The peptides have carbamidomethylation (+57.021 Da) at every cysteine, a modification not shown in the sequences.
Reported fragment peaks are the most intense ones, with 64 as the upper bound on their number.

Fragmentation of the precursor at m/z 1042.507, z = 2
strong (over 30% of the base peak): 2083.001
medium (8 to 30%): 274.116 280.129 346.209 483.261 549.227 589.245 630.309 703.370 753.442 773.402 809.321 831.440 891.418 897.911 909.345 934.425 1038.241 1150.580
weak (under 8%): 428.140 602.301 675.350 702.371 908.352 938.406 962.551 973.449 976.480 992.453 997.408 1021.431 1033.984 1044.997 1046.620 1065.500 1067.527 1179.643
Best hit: GNISFEGQTGMFLENLAQK [uncertain]
Neutral mass: 2082.999 Da
Explained peaks:
346.21 → y3
934.43 → b9
891.42 → y16-18^2+
1150.58 → y10
702.37 → y6
1033.98 → precursor-17^2+
973.45 → b10-18

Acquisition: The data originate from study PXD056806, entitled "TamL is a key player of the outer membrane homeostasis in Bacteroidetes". Sample: Flavobacterium johnsoniae. Sample details: medium: CYE medium. Protease for the digest: trypsin. Instrument used: timsTOF Pro.